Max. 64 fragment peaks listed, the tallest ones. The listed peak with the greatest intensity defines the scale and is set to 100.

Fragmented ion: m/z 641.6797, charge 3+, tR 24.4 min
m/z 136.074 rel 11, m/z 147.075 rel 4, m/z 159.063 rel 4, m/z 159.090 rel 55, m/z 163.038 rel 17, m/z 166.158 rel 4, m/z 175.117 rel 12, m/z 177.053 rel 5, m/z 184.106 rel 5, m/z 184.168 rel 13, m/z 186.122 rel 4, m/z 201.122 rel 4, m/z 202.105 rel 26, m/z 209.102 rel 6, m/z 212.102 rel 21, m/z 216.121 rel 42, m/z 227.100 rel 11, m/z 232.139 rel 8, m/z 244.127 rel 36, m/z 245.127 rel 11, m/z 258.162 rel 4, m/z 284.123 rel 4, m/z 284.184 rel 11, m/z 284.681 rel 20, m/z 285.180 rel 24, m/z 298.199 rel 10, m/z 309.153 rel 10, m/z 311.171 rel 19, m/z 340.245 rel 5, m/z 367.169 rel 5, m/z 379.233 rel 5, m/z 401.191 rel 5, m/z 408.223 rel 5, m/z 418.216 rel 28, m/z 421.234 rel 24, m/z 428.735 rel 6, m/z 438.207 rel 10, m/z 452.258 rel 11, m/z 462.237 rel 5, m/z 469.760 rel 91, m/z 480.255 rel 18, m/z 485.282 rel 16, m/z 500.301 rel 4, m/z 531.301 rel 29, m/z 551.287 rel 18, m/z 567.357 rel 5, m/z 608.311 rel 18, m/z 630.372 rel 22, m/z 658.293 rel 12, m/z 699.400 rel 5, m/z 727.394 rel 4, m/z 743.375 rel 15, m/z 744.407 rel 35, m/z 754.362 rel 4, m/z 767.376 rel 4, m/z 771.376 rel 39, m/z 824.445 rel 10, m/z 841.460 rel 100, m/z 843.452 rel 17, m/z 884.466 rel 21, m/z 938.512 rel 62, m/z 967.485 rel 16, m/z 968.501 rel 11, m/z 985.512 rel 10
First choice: ISAAHAGYLTPPNVIWGR
Match confidence: confident, 99%
PTMs: none
Formula: C89H135N25O23
Explained intensity: 68%
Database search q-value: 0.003
Neutral mass: 1922.017 Da
Termini: one end was not made by the enzyme
Order not shown by the fragments: I1-S2, A3-H5
Explained peaks: y1 (175.117); y2 (232.139); y3 (418.216); y4 (531.301); y5 (630.372); y6 (744.407); y7 (841.460); y7^2 (421.234); y8 (938.512); y8^2 (469.760); b2 (201.122); b5 (480.255); b6 (551.287); b7 (608.311); b8 (771.376); b9 (884.466); b10 (985.512); y3-NH3 (401.191); y6-NH3 (727.394); y7-NH3 (824.445); b5-H2O (462.237); b10-H2O (967.485); a5 (452.258); a8 (743.375); internal-PN-CO (184.106); internal-AH (209.102); internal-PN (212.102); internal-PPN (309.153); internal-PNV (311.171); internal-SAAH (367.169); internal-PPNV (408.223); imm(Y) (136.074); imm(W) (159.090)

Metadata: Digest: trypsin. Frag. method: HCD.